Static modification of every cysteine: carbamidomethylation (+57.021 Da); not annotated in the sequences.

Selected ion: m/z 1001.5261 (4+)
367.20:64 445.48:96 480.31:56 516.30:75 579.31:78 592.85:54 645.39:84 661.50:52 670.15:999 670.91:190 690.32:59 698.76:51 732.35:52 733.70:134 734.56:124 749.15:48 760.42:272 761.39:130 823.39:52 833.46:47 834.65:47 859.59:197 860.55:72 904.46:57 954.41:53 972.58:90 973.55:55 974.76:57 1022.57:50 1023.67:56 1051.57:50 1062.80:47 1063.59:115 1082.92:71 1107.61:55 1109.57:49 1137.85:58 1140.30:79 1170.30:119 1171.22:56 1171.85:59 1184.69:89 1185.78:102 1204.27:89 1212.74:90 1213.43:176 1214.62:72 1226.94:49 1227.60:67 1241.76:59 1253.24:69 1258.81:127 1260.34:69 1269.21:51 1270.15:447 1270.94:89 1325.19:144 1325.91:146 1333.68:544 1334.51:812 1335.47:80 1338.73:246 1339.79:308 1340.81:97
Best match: ALTPDQLTDLGAQAVLANAYHLFLQPGPDLVDEAGGVGR
Assignment confidence: 90%
Modified residues: none
Molecular formula: C178H280N48O57
Theoretical neutral mass: 4002.0487 Da
Share of listed intensity explained: 45%
Bonds covered: 12 of 38
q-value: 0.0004
Species: Cutibacterium granulosum
Precursor neutral mass: 4002.075 Da
Stretches of unproven order: A1-Q13, A14-F23, P28-D29, G35-R39
Explained peaks: 670.15 y14²⁺ | 1333.68 b25²⁺ | 1339.79 y26²⁺ | 760.42 y8 | 1338.73 y14 | 859.59 y9 | 761.39 y8 isotope | 445.48 y5 | 972.58 y10 | 1212.74 b23²⁺ | 1184.69 y12 | 645.39 y7 | 516.30 y6 | 860.55 y9 isotope | 1241.76 y13 | 480.31 b5-H2O | 973.55 y10 isotope | 1107.61 b11-H2O | 592.85 y12²⁺ | 823.39 b8-NH3 | 1269.21 b24²⁺ | 1051.57 b10-NH3

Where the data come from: The sample comes from Cutibacterium granulosum DSM 20700. Digestion enzyme: trypsin. The instrument was Orbitrap Fusion Lumos, and the fragmentation method was CID. The fragment scans are low resolution (about ±0.5 m/z).